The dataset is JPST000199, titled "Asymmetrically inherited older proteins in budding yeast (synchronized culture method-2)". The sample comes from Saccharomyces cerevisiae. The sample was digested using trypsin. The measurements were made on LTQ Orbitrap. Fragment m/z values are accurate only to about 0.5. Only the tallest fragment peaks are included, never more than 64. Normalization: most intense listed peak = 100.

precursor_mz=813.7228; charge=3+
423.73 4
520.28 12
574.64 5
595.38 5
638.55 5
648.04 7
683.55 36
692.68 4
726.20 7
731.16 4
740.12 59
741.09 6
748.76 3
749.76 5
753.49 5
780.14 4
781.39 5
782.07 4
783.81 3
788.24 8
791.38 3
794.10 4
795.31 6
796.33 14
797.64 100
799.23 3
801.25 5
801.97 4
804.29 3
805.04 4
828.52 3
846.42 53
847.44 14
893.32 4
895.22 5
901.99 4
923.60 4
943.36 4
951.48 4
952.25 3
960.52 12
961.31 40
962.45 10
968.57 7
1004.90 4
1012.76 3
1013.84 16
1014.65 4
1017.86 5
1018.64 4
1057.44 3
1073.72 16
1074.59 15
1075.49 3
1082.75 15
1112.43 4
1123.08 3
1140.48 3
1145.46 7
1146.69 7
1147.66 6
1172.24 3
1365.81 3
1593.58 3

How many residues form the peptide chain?
It has 20 residues.

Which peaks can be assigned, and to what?
520.28	y4
846.42	y7
423.73	y7²⁺
961.31	y8
1145.46	y10
968.57	y16²⁺
1017.86	y17²⁺
1082.75	y18²⁺
683.55	b11²⁺
740.12	b12²⁺
1593.58	b13
797.64	b13²⁺
960.52	b16²⁺
943.36	y8-H2O
788.24	b13-H2O²⁺
1073.72	b18²⁺ or y18-H2O²⁺
847.44	y7+i
962.45	y8+i

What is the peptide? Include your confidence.
FKEVFEDHDFAIDPTQPEFK, probability 0.99

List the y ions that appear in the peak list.
y4, y7, y8, y10, y16, y17 and y18.